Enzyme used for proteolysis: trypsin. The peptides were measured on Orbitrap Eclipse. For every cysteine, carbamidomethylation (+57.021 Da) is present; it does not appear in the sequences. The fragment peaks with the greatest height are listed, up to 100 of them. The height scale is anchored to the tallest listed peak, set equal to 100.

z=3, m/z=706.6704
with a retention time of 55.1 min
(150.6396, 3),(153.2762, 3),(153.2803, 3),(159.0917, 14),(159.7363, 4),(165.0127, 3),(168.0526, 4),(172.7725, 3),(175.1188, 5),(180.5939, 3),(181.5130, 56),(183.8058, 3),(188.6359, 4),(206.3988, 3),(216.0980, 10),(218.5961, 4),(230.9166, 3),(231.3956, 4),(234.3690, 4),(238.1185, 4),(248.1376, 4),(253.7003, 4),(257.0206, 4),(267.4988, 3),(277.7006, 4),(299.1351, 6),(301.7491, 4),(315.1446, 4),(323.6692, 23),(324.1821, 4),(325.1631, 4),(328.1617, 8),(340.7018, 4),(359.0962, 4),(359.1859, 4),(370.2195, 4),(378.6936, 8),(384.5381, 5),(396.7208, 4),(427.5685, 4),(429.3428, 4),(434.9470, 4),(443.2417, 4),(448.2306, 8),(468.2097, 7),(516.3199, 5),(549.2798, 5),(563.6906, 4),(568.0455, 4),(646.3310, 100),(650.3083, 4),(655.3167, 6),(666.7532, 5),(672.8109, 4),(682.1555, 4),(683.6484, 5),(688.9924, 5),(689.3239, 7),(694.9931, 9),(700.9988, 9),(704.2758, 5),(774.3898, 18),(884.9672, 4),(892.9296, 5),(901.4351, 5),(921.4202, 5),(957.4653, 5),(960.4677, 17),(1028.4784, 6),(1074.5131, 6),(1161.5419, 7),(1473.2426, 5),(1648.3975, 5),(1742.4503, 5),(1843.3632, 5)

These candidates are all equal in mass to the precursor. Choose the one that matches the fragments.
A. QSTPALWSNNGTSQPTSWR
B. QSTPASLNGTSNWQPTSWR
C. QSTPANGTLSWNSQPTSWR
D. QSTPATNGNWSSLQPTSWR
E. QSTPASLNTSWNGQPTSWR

B, QSTPASLNGTSNWQPTSWR. Series b and y, matched ions: 8 for A, 12 for B, 10 for C, 8 for D and 8 for E.

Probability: 0.99
Peaks accounted for: 159.0917 [immonium W], 175.1188 [y1], 216.0980 [b2], 299.1351 [b3-H2O], 315.1446 [internal WQ], 323.6692 [y5++], 378.6936 [y6-H2O++], 448.2306 [y3], 468.2097 [b5-NH3], 549.2798 [y4], 646.3310 [y5], 700.9988 [prec-NH3+++], 774.3898 [y6], 892.9296 [y16-NH3++], 901.4351 [y16++], 957.4653 [b10], 960.4677 [y7], 1074.5131 [y8], 1161.5419 [y9]